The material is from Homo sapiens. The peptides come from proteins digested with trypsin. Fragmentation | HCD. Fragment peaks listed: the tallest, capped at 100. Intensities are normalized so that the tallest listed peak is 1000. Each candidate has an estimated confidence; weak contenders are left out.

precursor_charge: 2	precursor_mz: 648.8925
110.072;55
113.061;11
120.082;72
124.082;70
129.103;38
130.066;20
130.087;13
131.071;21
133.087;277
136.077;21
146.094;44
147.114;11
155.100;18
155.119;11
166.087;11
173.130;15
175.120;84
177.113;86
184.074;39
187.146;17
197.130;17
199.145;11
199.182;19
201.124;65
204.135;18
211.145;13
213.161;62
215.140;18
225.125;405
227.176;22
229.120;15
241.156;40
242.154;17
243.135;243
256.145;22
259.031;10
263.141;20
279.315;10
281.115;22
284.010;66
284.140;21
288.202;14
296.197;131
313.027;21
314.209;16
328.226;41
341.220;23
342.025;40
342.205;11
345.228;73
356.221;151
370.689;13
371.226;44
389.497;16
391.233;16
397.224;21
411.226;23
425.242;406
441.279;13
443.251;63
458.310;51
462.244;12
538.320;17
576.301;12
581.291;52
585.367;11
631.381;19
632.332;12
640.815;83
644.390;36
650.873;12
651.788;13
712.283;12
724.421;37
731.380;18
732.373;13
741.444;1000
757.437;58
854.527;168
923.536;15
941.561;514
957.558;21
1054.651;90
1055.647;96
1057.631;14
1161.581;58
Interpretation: [+42.0106]-SLLSLPWLGLR, secure, 99%
PTMs: acetylation on the N-terminus
Formula: C62H101N15O15
Precursor mass error: +7.9 ppm
Bond coverage: 9 of 10
From protein: Cytochrome P450 4F12 (CYP4F12, Q9HCS2)
Residues: 2-12
Order taken from the database: S1-L2
Fragment matches:
175.120	y(1)
288.202	y(2)
345.228	y(3)
458.310	y(4)
644.390	y(5)
741.444	y(6)
371.226	y(6)++
854.527	y(7)
941.561	y(8)
1054.651	y(9)
243.135	b(2)
356.221	b(3)
443.251	b(4)
441.279	y(4)-NH3
724.421	y(6)-NH3
225.125	b(2)-H2O
425.242	b(4)-H2O
538.320	b(5)-H2O
215.140	a(2)
328.226	a(3)
173.130	LS-CO internal
199.182	LL-CO internal
201.124	LS internal
211.145	LP internal
227.176	LL internal
256.145	PW-CO internal
284.140	PW internal
296.197	LLS-H2O internal
314.209	LLS internal
397.224	LPW internal
1055.647	y(9) M+1